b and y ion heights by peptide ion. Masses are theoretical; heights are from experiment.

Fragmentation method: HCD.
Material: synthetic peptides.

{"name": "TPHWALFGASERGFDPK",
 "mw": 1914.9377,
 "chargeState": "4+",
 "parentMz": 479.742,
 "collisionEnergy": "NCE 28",
 "msms": {"147.113": [127, "y1"], "244.166": [999, "y2"], "297.145": [32, "b5^2"], "336.167": [14, "b3"], "336.170": [14, "y9^3"], "353.687": [10, "b6^2"], "468.233": [36, "y8^2"], "522.246": [29, "b4"], "532.262": [143, "y10^2"], "593.283": [161, "b5"], "605.796": [122, "y11^2"], "662.338": [37, "y12^2"], "706.367": [189, "b6"], "910.457": [15, "b8"]}}

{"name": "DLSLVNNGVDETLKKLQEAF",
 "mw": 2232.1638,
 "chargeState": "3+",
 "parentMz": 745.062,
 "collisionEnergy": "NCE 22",
 "msms": {"166.086": [224, "y1"], "229.118": [226, "b2"], "316.150": [205, "b3"], "429.234": [133, "b4"], "528.303": [122, "b5"], "603.840": [30, "y10^2"], "661.354": [48, "y11^2"], "735.404": [59, "y6"], "739.398": [429, "y13^2"], "796.420": [114, "y14^2"], "853.441": [654, "y15^2"], "902.976": [999, "y16^2"], "959.518": [335, "y17^2"], "1003.034": [786, "y18^2"], "1034.550": [35, "b19^2"]}}

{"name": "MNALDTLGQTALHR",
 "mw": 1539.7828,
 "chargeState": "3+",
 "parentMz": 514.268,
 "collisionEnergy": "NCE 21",
 "msms": {"156.593": [3, "y2^2"], "175.119": [25, "y1"], "213.135": [3, "y3^2"], "246.091": [347, "b2"], "248.653": [7, "y4^2"], "299.177": [32, "y5^2"], "312.178": [28, "y2"], "317.128": [171, "b3"], "363.206": [14, "y6^2"], "391.717": [65, "y7^2"], "425.262": [39, "y3"], "430.212": [25, "b4"], "448.259": [35, "y8^2"], "496.299": [49, "y4"], "498.783": [130, "y9^2"], "545.239": [15, "b5"], "556.296": [616, "y10^2"], "597.347": [60, "y5"], "612.838": [412, "y11^2"], "646.286": [19, "b6"], "648.357": [999, "y12^2"], "683.843": [5, "b13^2"], "705.378": [749, "y13^2"], "725.405": [15, "y6"], "759.371": [7, "b7"], "782.427": [56, "y7"], "816.392": [2, "b8"], "895.511": [8, "y8"], "944.451": [3, "b9"], "996.559": [3, "y9"], "1111.585": [8, "y10"]}}

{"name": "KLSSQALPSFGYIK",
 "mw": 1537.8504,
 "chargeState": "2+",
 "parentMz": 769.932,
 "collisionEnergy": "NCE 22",
 "msms": {"147.113": [155, "y1"], "242.186": [128, "b2"], "260.197": [140, "y2"], "329.218": [45, "b3"], "544.309": [71, "b5"], "615.346": [140, "b6"], "696.880": [67, "b13^2"], "705.885": [156, "y13^2"], "728.430": [779, "b7"], "811.435": [999, "y7"], "924.519": [283, "y8"], "995.556": [249, "y9"], "1116.605": [56, "b11"], "1123.615": [55, "y10"], "1210.647": [52, "y11"], "1279.668": [230, "b12"], "1297.679": [367, "y12"], "1392.752": [151, "b13"], "1410.763": [160, "y13"]}}

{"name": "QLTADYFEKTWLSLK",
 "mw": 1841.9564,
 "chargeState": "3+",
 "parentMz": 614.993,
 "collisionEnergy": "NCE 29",
 "msms": {"147.113": [233, "y1"], "242.150": [90, "b2"], "260.197": [83, "y2"], "347.229": [190, "y3"], "438.271": [105, "y7^2"], "460.313": [125, "y4"], "502.792": [19, "y8^2"], "576.327": [238, "y9^2"], "646.392": [146, "y5"], "657.858": [514, "y10^2"], "715.372": [801, "y11^2"], "747.440": [318, "y6"], "750.890": [699, "y12^2"], "801.414": [999, "y13^2"], "848.933": [16, "b14^2"], "857.956": [111, "y14^2"], "875.535": [210, "y7"], "1004.578": [183, "y8"], "1151.646": [126, "y9"], "1314.709": [21, "y10"], "1429.736": [23, "y11"]}}

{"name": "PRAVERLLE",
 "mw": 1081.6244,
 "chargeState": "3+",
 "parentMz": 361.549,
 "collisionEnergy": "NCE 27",
 "msms": {"127.584": [6, "b2^2"], "148.060": [288, "y1"], "163.103": [21, "b3^2"], "212.637": [14, "b4^2"], "254.161": [65, "b2"], "261.145": [38, "y2"], "277.158": [9, "b5^2"], "325.198": [75, "b3"], "355.209": [999, "b6^2"], "411.751": [711, "b7^2"], "424.267": [41, "b4"], "468.293": [713, "b8^2"], "493.293": [60, "y8^2"], "530.330": [54, "y4"], "553.309": [29, "b5"], "659.372": [98, "y5"], "758.441": [5, "y6"], "822.494": [8, "b7"], "829.478": [6, "y7"]}}

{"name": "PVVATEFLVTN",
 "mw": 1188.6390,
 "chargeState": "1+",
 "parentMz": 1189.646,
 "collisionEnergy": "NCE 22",
 "msms": {"197.128": [7, "b2"], "234.108": [7, "y2"], "296.197": [35, "b3"], "333.177": [7, "y3"], "367.234": [69, "b4"], "446.261": [6, "y4"], "468.282": [69, "b5"], "593.329": [26, "y5"], "597.324": [200, "b6"], "722.372": [17, "y6"], "744.393": [403, "b7"], "823.420": [28, "y7"], "857.477": [783, "b8"], "894.457": [23, "y8"], "956.545": [999, "b9"], "993.525": [13, "y9"], "1057.593": [369, "b10"]}}

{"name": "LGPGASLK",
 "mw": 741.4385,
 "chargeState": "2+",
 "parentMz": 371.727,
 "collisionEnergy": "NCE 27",
 "msms": {"147.113": [78, "y1"], "171.113": [136, "b2"], "260.197": [15, "y2"], "286.674": [999, "y6^2"], "315.184": [77, "y7^2"], "347.229": [30, "y3"], "418.266": [32, "y4"], "475.287": [167, "y5"], "483.256": [15, "b6"], "572.340": [303, "y6"], "629.362": [491, "y7"]}}

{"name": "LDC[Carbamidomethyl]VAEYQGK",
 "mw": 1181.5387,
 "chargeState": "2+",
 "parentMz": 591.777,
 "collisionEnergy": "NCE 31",
 "msms": {"147.113": [140, "y1"], "204.134": [165, "y2"], "229.118": [241, "b2"], "332.193": [92, "y3"], "389.149": [382, "b3"], "477.721": [154, "y8^2"], "488.217": [46, "b4"], "495.256": [242, "y4"], "535.235": [43, "y9^2"], "624.299": [238, "y5"], "695.336": [999, "y6"], "794.404": [362, "y7"], "954.435": [298, "y8"], "1069.462": [219, "y9"]}}

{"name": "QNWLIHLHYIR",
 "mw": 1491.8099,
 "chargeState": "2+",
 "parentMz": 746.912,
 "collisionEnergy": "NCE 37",
 "msms": {"175.119": [769, "y1"], "243.109": [447, "b2"], "288.203": [148, "y2"], "419.738": [209, "y6^2"], "429.188": [328, "b3"], "451.266": [250, "y3"], "588.325": [645, "y4"], "701.409": [517, "y5"], "838.468": [999, "y6"], "951.552": [659, "y7"], "1064.636": [428, "y8"], "1250.716": [232, "y9"]}}